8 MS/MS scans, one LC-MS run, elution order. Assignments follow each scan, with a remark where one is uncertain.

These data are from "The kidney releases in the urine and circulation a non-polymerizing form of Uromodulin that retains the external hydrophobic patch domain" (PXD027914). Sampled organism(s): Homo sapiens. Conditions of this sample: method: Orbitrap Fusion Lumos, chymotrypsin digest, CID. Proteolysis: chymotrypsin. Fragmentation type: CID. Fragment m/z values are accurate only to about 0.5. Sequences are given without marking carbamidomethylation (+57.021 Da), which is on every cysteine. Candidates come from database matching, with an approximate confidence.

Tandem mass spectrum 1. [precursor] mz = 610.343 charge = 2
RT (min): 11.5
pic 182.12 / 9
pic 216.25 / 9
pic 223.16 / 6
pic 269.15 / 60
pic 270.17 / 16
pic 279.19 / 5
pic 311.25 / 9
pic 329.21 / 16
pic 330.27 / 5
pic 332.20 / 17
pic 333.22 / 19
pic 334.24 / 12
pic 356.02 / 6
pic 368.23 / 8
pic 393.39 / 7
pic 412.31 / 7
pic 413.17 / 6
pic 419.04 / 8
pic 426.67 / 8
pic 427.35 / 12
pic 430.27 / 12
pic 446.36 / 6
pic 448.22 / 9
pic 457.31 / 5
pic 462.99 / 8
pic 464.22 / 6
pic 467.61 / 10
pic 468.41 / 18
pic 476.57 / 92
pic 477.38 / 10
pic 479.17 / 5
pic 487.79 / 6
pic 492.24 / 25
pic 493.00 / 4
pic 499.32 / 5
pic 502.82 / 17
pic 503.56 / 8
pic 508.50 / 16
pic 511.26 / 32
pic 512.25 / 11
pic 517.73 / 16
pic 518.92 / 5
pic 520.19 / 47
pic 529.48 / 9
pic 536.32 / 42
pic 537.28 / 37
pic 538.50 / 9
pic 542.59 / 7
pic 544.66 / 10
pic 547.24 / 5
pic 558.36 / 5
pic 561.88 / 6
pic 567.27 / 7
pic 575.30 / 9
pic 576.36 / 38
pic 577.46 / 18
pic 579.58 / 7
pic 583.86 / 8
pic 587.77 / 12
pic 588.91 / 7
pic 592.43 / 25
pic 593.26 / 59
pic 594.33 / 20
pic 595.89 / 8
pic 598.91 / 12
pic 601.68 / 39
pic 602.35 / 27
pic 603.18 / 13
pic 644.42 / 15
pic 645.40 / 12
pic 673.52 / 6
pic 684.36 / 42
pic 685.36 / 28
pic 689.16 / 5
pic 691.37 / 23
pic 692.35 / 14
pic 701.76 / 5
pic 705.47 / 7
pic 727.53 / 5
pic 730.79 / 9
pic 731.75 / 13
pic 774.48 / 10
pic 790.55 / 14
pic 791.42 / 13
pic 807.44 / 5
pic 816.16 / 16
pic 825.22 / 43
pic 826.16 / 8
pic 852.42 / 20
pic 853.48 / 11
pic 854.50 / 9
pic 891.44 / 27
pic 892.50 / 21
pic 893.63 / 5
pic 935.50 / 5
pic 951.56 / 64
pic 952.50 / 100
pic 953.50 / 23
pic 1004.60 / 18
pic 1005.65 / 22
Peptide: SKLTVDKSRW, probability 99%
Assigned peaks: 216.25: b2; 311.25: b3-18; 329.21: b3; 412.31: b4-18; 430.27: b4; 446.36: y7^2; 448.22: y3; 502.82: y8^2; 511.26: b5-18; 512.25: b5-18 iso1; 529.48: b5; 576.36: y4; 577.46: y4 iso1; 601.68: prec-18^2; 644.42: b6; 691.37: y5; 790.55: y6; 891.44: y7; 1004.60: y8

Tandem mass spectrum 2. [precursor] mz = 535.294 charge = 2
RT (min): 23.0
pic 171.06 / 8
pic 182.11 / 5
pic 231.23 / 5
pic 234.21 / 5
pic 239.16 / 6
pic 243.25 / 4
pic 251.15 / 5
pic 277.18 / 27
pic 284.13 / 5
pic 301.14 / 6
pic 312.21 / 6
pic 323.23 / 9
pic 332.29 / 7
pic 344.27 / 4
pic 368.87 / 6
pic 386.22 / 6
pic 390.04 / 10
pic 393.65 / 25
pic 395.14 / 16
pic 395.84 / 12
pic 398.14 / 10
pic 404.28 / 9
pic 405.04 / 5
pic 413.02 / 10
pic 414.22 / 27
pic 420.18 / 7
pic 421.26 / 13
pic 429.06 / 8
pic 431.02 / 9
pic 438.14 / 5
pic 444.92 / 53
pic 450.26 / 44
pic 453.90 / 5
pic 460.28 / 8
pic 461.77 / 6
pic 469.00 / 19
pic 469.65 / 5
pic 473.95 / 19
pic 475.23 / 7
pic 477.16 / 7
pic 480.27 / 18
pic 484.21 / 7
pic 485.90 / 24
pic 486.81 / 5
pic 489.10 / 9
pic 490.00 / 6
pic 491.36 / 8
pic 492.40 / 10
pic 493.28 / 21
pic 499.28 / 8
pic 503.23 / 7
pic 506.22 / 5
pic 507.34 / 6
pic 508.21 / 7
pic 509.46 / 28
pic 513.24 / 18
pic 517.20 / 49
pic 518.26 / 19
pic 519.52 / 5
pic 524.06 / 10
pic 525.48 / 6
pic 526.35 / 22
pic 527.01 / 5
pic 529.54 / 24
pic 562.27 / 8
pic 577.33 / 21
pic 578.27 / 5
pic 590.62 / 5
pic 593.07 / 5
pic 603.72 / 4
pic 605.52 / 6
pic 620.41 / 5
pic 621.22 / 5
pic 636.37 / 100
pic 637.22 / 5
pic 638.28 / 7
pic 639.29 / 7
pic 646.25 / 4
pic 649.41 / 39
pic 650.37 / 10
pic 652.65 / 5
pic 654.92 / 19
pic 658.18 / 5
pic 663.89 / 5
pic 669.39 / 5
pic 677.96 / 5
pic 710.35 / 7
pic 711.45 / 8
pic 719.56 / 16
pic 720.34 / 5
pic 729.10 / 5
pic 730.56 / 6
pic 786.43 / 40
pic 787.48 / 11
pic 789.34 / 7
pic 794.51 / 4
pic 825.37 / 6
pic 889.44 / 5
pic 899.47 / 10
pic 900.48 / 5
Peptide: VALHRPDVY, probability 99%
Assigned peaks: 171.06: b2; 182.11: y1; 284.13: b3; 421.26: b4; 444.92: b8^2; 450.26: y7^2; 475.23: y4-18; 485.90: y8^2; 493.28: y4; 526.35: prec-18^2; 577.33: b5; 578.27: b5 iso1; 649.41: y5; 650.37: y5 iso1; 786.43: y6; 787.48: y6 iso1; 899.47: y7; 900.48: y7 iso1

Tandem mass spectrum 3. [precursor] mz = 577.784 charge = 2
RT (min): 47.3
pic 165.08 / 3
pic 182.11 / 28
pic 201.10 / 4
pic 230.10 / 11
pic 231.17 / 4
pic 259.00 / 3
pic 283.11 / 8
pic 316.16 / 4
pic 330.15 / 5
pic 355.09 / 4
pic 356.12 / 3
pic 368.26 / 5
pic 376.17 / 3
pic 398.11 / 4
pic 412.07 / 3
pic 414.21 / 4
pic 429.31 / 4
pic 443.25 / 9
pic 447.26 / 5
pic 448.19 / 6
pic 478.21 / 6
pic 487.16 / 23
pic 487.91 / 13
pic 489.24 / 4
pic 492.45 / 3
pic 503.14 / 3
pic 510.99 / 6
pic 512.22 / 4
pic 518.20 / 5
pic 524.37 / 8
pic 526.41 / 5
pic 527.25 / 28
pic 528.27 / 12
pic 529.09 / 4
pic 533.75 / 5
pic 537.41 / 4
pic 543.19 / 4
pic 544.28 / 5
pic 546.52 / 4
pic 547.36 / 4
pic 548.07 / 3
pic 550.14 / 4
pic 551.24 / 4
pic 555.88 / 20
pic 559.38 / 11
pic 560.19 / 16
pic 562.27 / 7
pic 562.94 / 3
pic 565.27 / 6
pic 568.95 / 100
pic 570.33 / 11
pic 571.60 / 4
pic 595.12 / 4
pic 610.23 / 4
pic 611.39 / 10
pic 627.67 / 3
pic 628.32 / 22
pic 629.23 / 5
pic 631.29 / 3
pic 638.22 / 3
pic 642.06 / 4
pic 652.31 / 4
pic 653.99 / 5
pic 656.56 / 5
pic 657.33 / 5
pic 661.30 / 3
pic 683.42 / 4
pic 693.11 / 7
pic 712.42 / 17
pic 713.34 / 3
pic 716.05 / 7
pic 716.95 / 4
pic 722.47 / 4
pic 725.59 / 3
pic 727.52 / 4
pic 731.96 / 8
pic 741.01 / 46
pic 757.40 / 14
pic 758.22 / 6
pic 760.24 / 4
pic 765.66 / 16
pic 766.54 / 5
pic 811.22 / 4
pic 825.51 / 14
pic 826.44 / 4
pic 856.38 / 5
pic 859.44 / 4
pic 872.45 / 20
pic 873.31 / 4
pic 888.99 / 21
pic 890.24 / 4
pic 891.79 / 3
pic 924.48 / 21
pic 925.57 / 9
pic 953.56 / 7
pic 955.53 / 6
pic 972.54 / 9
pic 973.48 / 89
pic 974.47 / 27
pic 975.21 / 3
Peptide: KGLN(deam)LTEDTY, probability 80%; or anything else, probability 20%
Assigned peaks: 182.11: y1; 283.11: y2; 398.11: y3; 414.21: b4; 527.25: y4 or b5; 568.95: prec-18^2; 611.39: b6-17; 628.32: b6 or y5; 757.40: b7; 758.22: b7 iso1; 856.38: y7; 872.45: b8; 873.31: b8 iso1; 955.53: b9-18; 973.48: b9; 974.47: b9 iso1

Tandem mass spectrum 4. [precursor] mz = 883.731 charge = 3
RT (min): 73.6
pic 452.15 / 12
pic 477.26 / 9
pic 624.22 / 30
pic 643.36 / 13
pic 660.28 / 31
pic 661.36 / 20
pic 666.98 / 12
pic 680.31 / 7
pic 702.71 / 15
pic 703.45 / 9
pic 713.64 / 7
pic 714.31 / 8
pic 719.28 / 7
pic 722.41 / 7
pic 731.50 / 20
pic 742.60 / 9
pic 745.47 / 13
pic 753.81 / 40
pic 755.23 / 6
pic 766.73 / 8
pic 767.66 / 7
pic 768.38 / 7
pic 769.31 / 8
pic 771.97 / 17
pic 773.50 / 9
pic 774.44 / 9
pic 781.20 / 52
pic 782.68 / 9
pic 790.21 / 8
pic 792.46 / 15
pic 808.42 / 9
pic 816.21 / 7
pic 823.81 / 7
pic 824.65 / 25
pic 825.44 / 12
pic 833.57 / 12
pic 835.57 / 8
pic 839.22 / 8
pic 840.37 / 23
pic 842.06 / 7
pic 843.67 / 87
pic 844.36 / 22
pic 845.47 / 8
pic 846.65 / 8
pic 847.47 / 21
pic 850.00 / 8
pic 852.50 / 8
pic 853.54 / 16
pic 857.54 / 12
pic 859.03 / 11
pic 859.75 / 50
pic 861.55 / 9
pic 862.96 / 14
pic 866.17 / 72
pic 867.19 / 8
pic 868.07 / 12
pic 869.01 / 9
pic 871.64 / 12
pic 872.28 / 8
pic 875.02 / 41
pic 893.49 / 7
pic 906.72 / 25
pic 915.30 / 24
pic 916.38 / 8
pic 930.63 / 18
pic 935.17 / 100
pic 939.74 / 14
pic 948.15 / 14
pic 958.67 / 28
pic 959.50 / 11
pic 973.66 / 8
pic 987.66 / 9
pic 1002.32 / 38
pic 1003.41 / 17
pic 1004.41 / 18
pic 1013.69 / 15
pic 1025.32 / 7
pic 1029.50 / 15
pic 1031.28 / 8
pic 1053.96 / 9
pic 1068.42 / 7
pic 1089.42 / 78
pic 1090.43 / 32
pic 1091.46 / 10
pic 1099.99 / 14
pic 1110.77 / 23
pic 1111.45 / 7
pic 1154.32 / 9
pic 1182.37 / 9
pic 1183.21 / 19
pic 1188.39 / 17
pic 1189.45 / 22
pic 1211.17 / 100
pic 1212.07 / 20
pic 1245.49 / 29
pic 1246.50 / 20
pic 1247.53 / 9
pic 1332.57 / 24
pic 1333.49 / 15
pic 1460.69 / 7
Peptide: GTKIKDAMICAGASGVSSCMGDSGGPL with a sodium ion in place of a proton (+21.982 Da) (unlocalised), probability 90%
Assigned peaks: 624.22: y7; 643.36: b6; 714.31: b7; 731.50: b15^2; 755.23: y8; 781.20: b16^2; 824.65: b17^2; 868.07: b18^2; 915.30: y9; 916.38: y9 iso1; 948.15: b19^2; 958.67: b9; 959.50: b9 iso1; 1002.32: y10; 1003.41: y10 iso1; 1013.69: b20^2; 1089.42: y11; 1090.43: y11 iso1; 1110.77: b22^2; 1154.32: b23^2; 1182.37: y24^2 or b24^2; 1188.39: y12; 1189.45: b11; 1211.17: b25^2; 1245.49: y13; 1332.57: y14; 1333.49: y14 iso1; 1460.69: y16

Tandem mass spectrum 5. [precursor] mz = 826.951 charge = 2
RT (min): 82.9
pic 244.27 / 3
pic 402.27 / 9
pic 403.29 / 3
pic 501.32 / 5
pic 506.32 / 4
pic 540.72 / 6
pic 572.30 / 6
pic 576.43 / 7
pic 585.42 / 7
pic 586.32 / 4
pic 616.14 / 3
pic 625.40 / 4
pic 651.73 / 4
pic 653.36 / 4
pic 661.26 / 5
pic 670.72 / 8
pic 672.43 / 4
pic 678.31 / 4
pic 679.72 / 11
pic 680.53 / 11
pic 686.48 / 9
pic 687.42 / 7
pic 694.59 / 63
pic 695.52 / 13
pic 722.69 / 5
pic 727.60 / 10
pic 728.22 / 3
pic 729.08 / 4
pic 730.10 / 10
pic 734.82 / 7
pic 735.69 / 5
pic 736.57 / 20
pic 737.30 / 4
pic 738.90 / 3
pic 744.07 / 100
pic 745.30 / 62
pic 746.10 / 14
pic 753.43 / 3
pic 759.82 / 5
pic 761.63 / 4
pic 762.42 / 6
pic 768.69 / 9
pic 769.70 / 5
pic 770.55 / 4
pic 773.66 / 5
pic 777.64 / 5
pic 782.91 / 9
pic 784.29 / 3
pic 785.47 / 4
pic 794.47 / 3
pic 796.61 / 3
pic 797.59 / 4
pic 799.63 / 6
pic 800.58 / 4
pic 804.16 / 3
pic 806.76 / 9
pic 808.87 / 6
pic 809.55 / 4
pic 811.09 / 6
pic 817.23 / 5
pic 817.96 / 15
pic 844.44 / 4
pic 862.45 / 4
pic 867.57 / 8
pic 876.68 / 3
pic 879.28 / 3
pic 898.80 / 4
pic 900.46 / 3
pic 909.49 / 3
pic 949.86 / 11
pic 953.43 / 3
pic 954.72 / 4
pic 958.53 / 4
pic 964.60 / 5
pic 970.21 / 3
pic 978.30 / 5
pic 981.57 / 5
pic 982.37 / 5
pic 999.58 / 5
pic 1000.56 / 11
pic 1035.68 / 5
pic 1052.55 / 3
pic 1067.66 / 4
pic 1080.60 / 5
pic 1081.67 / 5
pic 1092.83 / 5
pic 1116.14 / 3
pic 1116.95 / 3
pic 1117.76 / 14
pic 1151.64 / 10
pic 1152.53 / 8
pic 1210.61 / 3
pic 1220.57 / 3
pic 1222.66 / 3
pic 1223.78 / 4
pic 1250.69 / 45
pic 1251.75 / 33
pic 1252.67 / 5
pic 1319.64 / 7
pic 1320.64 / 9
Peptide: DAVRGSPAINVAVHVF at M+1, probability 99%
Assigned peaks: 402.27: y3; 403.29: y3 iso1; 501.32: y4; 572.30: y5; 694.59: b14^2; 736.57: b8-18; 737.30: b8-17; 744.07: b15^2; 785.47: y7; 867.57: b9; 964.60: b10-17; 981.57: b10; 1080.60: b11; 1151.64: b12; 1152.53: b12 iso1; 1210.61: y12; 1250.69: b13; 1251.75: b13 iso1

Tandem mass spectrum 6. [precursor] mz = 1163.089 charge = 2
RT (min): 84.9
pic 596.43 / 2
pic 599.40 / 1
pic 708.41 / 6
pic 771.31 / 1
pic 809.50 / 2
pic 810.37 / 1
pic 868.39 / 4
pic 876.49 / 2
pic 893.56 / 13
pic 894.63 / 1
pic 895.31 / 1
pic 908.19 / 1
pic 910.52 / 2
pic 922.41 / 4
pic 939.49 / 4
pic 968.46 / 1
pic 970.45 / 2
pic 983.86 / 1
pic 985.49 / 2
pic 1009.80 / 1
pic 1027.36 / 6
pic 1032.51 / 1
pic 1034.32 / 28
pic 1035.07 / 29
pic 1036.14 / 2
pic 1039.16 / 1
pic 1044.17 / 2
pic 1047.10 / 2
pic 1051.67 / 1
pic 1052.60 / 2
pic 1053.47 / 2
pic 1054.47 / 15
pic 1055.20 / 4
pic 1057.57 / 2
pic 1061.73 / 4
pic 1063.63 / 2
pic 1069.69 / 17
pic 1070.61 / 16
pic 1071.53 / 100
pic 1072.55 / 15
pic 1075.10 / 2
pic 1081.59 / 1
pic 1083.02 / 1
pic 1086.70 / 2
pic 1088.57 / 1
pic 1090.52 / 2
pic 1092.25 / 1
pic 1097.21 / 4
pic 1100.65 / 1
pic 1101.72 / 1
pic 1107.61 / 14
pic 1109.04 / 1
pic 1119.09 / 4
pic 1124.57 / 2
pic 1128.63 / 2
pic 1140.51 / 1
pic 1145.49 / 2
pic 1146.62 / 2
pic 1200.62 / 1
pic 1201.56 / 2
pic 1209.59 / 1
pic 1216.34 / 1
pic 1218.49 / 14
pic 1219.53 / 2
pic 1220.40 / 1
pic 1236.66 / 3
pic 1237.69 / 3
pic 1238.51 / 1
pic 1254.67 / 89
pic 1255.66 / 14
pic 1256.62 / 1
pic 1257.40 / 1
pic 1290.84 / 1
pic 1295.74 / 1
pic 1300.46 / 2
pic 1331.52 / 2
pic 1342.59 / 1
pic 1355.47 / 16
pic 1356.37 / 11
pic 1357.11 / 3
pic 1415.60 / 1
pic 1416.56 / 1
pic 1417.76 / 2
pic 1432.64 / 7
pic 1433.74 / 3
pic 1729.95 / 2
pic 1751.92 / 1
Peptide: GQPKANPTVTLFPPSSEELQAN, probability 90%
Assigned peaks: 876.49: b9-17; 893.56: b9; 894.63: b9 iso1; 1054.47: y10-17; 1071.53: y10; 1072.55: y10 iso1; 1097.21: b21^2; 1107.61: b11; 1218.49: y11; 1219.53: y11 iso1; 1236.66: b12-18; 1237.69: b12-17; 1238.51: b12-17 iso1; 1254.67: b12; 1255.66: b12 iso1; 1432.64: y13; 1433.74: y13 iso1

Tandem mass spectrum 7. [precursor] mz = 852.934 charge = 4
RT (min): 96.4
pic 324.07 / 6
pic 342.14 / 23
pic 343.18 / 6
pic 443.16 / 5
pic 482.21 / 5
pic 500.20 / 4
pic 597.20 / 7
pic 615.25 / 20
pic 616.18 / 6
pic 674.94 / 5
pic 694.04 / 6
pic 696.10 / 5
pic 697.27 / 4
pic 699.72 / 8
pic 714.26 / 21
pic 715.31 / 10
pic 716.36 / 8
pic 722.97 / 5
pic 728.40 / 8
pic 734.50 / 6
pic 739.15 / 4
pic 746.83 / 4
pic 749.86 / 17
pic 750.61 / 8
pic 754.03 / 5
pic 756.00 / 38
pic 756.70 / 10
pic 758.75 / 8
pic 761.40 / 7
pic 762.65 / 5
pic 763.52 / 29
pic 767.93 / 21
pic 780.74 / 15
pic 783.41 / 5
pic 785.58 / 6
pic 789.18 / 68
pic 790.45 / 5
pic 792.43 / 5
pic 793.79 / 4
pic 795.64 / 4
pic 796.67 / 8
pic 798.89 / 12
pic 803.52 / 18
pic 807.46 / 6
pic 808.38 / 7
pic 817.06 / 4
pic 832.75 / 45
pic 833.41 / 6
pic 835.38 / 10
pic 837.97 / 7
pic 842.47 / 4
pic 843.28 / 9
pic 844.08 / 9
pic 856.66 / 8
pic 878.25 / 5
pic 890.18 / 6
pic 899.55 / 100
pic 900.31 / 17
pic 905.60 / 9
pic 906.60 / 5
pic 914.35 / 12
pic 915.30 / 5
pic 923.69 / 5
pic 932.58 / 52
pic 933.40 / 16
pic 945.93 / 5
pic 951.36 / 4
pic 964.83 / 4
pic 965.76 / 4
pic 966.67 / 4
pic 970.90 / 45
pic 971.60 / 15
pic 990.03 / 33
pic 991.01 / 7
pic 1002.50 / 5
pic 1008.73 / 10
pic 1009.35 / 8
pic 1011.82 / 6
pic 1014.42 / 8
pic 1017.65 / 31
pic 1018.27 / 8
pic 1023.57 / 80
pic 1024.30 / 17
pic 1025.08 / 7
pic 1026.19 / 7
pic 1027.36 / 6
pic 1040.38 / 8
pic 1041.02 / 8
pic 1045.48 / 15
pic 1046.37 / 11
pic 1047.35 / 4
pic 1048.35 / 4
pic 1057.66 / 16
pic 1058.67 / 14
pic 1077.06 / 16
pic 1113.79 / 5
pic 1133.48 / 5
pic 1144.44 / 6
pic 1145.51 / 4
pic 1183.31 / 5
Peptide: AFTQKTIDRLAGKPTHVNVSVVMAEVDGTCY at M+1, probability 95%
Assigned peaks: 342.14: y2; 443.16: y3; 482.21: y4-18; 500.20: y4; 615.25: y5; 616.18: y5 iso1; 714.26: y6; 715.31: y6 iso1; 790.45: b7; 835.38: y23^3; 843.28: y7; 905.60: b8; 906.60: b8 iso1; 914.35: y8; 915.30: y8 iso1; 1045.48: y9; 1046.37: y9 iso1; 1144.44: y10; 1145.51: y10 iso1

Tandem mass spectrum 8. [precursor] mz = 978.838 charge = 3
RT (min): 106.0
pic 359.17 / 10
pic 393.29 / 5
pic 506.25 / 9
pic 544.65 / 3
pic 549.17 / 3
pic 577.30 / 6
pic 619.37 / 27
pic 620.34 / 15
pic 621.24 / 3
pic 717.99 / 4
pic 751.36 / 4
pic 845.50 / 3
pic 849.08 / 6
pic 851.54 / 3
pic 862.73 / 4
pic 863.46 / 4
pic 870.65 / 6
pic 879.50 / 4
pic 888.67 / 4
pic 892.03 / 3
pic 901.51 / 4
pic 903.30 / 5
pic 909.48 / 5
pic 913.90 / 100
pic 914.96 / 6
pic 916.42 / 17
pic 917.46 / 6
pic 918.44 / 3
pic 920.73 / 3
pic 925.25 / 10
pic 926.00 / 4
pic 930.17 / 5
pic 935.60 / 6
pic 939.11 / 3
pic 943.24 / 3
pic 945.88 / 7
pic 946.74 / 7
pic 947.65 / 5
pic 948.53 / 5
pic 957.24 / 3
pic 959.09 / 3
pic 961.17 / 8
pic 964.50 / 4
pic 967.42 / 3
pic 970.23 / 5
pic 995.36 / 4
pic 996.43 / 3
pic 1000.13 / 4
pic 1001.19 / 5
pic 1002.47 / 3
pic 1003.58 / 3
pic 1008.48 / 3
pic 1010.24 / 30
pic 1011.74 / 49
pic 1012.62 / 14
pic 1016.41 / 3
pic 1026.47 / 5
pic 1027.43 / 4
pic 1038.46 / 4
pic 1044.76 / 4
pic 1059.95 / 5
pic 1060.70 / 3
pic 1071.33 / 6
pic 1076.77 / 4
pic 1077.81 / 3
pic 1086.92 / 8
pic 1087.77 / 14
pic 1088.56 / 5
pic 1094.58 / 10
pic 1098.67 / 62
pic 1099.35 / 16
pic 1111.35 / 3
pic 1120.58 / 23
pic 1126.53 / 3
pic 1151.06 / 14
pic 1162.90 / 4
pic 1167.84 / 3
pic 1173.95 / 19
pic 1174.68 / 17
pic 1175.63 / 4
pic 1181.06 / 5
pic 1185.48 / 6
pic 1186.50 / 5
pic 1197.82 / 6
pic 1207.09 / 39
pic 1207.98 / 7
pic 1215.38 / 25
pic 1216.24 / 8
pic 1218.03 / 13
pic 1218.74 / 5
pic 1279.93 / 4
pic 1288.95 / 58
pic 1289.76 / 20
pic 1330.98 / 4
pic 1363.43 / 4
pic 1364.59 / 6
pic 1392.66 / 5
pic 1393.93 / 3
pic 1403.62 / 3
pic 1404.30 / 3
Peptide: KFEGIACEISKQKISEGLPALEFPNE, probability 75%; or anything else, probability 25%
Assigned peaks: 359.17: y3; 506.25: y4; 916.42: y8; 925.25: b16^2; 1010.24: b18^2; 1151.06: b21^2; 1215.38: b22^2; 1288.95: b23^2